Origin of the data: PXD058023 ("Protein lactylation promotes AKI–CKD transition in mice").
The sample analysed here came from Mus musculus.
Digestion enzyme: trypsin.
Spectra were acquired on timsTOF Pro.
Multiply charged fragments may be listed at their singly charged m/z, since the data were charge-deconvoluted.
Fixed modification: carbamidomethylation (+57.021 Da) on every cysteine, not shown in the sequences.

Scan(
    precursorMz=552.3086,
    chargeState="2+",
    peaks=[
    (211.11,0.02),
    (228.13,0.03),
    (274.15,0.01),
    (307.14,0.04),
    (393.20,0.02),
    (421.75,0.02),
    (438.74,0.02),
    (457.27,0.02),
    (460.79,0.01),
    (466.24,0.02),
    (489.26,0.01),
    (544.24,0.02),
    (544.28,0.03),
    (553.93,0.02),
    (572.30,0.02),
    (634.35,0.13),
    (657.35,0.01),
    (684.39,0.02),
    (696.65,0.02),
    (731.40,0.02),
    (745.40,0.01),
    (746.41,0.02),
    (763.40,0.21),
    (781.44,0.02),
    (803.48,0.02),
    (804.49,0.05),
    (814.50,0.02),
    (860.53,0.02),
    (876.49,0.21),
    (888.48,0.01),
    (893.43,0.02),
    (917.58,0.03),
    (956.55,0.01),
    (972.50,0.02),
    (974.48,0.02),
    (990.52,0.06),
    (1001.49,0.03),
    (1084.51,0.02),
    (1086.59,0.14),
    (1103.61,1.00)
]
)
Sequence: LNIEK(hib)LCK [probable, 90%]
Formula: C48H86N12O15S; Share of listed intensity explained: 71%; Bond coverage: 6 of 7; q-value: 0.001; Source protein: Syntaxin-binding protein 3 (Stxbp3, Q60770); Residues: 360-367; Residues the ladder does not order: C7-K8
Peak assignments:
m/z 307.14: y2+
m/z 634.35: y4+
m/z 763.40: y5+
m/z 876.49: y6+
m/z 438.74: y6++
m/z 990.52: y7+
m/z 684.39: b5+
m/z 211.11: b2-NH3+
m/z 1103.61: precursor+
m/z 457.27: internal-IEK(hib)